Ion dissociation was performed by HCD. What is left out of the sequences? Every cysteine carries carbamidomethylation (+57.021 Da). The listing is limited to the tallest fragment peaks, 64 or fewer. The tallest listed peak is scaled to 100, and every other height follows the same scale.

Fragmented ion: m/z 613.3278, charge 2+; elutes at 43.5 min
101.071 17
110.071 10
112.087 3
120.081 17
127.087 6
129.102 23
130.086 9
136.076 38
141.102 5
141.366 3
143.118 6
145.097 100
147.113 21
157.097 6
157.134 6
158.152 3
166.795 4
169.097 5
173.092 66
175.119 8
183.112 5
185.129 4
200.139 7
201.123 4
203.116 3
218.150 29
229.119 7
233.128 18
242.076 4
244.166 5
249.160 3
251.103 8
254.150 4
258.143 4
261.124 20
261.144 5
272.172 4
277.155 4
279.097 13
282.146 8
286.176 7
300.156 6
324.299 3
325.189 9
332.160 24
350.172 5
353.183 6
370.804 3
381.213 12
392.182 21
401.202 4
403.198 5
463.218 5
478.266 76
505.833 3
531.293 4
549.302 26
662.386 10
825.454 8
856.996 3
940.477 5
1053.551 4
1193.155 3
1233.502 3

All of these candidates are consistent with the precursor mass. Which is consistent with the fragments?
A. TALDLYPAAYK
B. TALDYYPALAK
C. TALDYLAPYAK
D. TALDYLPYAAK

Answer: C (TALDYLAPYAK). Compare the matched b and y ions: 9 for A, 9 for B, 12 for C and 10 for D.

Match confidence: near certain, 99%
Annotated peaks: 129.102 (y_1-H2O) | 130.086 (y_1-NH3) | 136.076 (immonium Y) | 141.102 (internal AP-CO) | 145.097 (a_2) | 147.113 (y_1) | 157.134 (internal AL-CO) | 169.097 (internal AP) | 173.092 (b_2) | 185.129 (internal AL) | 200.139 (y_2-H2O) | 201.123 (y_2-NH3) | 218.150 (y_2) | 229.119 (internal LD) | 233.128 (internal PY-CO) | 249.160 (internal YL-CO) | 251.103 (internal DY-CO) | 261.124 (internal PY) | 277.155 (internal YL) | 279.097 (internal DY) | 286.176 (b_3) | 300.156 (internal ALD) | 332.160 (internal APY) | 381.213 (y_3) | 392.182 (internal LDY) | 401.202 (b_4) | 403.198 (internal APYA) | 463.218 (internal ALDY) | 478.266 (y_4) | 549.302 (y_5) | 662.386 (y_6) | 825.454 (y_7) | 940.477 (y_8) | 1053.551 (y_9)